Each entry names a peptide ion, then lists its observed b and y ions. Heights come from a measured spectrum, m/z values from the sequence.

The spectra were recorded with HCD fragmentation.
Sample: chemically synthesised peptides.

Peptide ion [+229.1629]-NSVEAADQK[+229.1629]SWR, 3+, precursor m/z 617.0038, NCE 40
175.119 66 y(1)
344.213 32 b(1)
361.198 13 y(2)
403.248 19 y(4)^2+
431.245 50 b(2)
448.230 13 y(3)
467.277 100 y(5)^2+
524.790 6 y(6)^2+
530.314 44 b(3)
560.309 5 y(7)^2+
595.828 26 y(8)^2+
659.356 76 b(4)
660.349 29 y(9)^2+
701.391 18 b(9)^2+
709.883 10 y(10)^2+
730.393 44 b(5)
744.907 16 b(10)^2+
753.399 18 y(11)^2+
801.430 21 b(6)
805.488 3 y(4)
837.946 27 b(11)^2+
916.457 63 b(7)
933.547 16 y(5)
1044.516 10 b(8)
1048.574 8 y(6)
1119.611 10 y(7)
1190.648 15 y(8)
1319.691 16 y(9)
1418.759 2 y(10)
1505.791 3 y(11)

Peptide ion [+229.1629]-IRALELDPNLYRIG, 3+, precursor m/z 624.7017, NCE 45
189.123 8 y(2)
250.181 18 b(2)^2+
285.700 8 b(3)^2+
343.254 26 b(1)
345.224 12 y(3)
406.763 39 b(5)^2+
463.305 9 b(6)^2+
499.355 5 b(2)
508.288 17 y(4)
520.819 100 b(7)^2+
569.345 17 b(8)^2+
621.372 19 y(5)
626.367 25 b(9)^2+
735.415 23 y(6)
812.519 20 b(5)
832.468 94 y(7)
1040.630 20 b(7)

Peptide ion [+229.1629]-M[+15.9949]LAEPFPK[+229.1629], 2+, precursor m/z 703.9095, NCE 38
376.276 10 y(1)
377.206 14 b(1)
473.328 100 y(2)
490.290 5 b(2)
561.327 6 b(3)
620.397 7 y(3)
690.369 8 b(4)
717.450 43 y(4)
846.492 4 y(5)
917.529 5 y(6)
934.491 1 b(6)
1030.613 3 y(7)

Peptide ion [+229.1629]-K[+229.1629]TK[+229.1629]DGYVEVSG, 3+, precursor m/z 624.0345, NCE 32
163.071 60 y(2)
262.140 10 y(3)
294.218 3 b(1)^2+
523.370 3 b(3)^2+
580.884 40 b(4)^2+
609.395 7 b(5)^2+
690.926 27 b(6)^2+
740.461 23 b(7)^2+
804.982 100 b(8)^2+
854.516 13 b(9)^2+